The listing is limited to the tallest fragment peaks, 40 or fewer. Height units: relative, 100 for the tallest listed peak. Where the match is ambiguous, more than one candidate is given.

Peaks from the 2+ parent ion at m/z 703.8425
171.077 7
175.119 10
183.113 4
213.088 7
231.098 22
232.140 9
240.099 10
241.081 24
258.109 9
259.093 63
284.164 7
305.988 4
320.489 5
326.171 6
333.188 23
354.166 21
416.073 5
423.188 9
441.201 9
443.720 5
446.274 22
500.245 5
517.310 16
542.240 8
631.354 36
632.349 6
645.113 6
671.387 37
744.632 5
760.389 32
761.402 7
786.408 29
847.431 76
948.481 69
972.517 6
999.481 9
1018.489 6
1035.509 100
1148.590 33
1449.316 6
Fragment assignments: y1 = 175.119, y2 = 232.140, y3 = 333.188, y4 = 446.274, y5 = 517.310, y6 = 631.354, y7 = 760.389, y8 = 847.431, y9 = 948.481, y10 = 1035.509, y11 = 1148.590, b2 = 259.093, y10-NH3 = 1018.489, b2-H2O = 241.081, b3-H2O = 354.166, b4-H2O = 441.201, b5-H2O = 542.240, a2 = 231.098
Hits:
  EQ(+0.98)LSTSENALTGR | 99%
Molecular formula: C56H95N17O25
Calculated mass: 1405.6685 Da
Error: +1.4 ppm
Intensity explained: 75%
Protein: Aryl hydrocarbon receptor nuclear translocator (ARNT, P27540)
Neutral mass: 1405.670 Da
Order taken from the database: E1-Q2

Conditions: Taxonomy: Homo sapiens. The digest was prepared with trypsin. The technique used to fragment the peptides was HCD.